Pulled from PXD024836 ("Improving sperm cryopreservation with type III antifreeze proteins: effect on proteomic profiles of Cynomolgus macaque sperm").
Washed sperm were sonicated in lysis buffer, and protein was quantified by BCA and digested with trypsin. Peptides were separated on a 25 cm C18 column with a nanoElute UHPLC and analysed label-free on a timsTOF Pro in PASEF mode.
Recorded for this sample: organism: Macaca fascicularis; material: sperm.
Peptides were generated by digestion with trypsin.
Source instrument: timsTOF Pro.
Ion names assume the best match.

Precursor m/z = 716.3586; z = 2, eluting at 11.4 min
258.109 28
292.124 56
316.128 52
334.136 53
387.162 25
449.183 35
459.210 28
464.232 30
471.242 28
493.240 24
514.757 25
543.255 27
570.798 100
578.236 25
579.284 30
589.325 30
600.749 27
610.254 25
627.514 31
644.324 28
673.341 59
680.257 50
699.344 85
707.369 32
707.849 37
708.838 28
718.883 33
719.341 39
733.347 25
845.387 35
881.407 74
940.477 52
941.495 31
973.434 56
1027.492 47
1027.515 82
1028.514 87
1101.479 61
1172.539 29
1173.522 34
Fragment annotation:
940.477  y8
1027.515  y9
570.798  y10(2+)
644.324  y11(2+)
292.124  b3
579.284  b6
973.434  b9
1101.479  b10
1172.539  b11
707.369  parent-18(2+)
707.849  parent-17(2+)
1028.514  y9 iso1
Proposed peptides: {"SGFISSHQEQALK": 0.99}
PTMs: none; Error: -8.9 ppm; Backbone bonds with an ion: 8 of 12; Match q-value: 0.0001; Precursor neutral mass: 1430.703 Da; Peptide ends: one end was not made by the enzyme